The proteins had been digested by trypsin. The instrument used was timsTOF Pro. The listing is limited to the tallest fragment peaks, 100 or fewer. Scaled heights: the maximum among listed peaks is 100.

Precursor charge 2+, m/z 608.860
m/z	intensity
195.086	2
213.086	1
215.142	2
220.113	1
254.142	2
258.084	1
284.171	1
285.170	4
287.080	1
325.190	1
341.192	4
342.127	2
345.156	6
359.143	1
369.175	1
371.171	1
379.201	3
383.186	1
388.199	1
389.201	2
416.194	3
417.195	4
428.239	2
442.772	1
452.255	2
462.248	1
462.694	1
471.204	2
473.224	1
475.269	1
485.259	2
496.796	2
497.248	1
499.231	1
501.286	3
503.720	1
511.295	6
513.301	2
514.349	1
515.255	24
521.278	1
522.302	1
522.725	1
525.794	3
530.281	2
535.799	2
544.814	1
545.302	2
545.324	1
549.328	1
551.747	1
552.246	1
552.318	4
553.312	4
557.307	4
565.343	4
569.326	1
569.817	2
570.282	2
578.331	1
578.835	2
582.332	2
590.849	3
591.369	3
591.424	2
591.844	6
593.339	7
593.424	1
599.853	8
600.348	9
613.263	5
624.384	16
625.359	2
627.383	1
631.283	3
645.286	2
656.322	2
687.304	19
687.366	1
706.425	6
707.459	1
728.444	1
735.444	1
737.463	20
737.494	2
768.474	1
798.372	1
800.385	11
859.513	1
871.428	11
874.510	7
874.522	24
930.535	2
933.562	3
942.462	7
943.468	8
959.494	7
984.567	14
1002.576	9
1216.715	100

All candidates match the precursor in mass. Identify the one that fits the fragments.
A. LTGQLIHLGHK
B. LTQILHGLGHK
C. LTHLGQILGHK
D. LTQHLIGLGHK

Answer: D (LTQHLIGLGHK). Matched ions (b and y): 8 for A, 10 for B, 8 for C and 13 for D.

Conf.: 99%
Annotation:
215.14 → b2
284.17 → y2
325.19 → b3-H2O
341.19 → y3
462.25 → b4-H2O
511.30 → y5
535.80 → b10^2+
552.32 → y10^2+
565.34 → a5
593.34 → b5
599.85 → prec-H2O^2+
600.35 → prec-NH3^2+
624.38 → y6
706.43 → b6
737.46 → y7
859.51 → b8-NH3
874.52 → y8
933.56 → b9
1002.58 → y9
1216.72 → prec